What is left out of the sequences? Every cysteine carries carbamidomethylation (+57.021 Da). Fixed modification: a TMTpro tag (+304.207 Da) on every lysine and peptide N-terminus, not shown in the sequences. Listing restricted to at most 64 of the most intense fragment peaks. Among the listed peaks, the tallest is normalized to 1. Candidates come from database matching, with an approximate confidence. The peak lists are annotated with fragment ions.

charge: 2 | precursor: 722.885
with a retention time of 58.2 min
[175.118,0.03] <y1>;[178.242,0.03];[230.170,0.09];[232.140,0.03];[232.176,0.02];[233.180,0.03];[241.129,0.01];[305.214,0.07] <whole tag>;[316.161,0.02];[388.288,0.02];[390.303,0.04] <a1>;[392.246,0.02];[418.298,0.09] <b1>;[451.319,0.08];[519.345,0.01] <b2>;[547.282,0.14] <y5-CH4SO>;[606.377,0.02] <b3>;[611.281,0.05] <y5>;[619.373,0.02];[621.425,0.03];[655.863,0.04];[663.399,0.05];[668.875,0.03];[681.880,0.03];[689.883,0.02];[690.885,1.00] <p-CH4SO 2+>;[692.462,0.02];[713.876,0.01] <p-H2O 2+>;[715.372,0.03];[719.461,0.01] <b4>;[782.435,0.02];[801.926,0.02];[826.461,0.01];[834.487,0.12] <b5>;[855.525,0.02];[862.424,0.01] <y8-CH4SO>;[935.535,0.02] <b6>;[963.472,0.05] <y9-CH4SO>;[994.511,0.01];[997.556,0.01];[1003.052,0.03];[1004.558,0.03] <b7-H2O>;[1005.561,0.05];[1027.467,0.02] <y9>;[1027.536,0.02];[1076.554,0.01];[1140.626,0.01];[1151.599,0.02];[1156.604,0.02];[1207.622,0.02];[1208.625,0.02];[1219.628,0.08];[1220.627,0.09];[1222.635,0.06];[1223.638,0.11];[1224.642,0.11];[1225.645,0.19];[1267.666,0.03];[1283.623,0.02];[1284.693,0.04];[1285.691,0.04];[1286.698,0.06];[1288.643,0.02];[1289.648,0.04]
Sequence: ITSLDTSTM(+15.99)R (fairly confident)
Calculated mass: 1443.7564 Da
Bond coverage: 7 of 9
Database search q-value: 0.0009
Precursor neutral mass: 1443.755 Da
Residues whose order the peaks leave open: S7-M9

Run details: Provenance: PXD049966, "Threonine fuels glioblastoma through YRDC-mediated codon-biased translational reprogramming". Sample origin: Homo sapiens. Recorded for this sample: strain: GSC456; material: glioblastoma stem cells; health: glioblastoma; fraction: 04. The sample was digested using trypsin. Fragmentation by HCD; spectra measured on Orbitrap Fusion Lumos.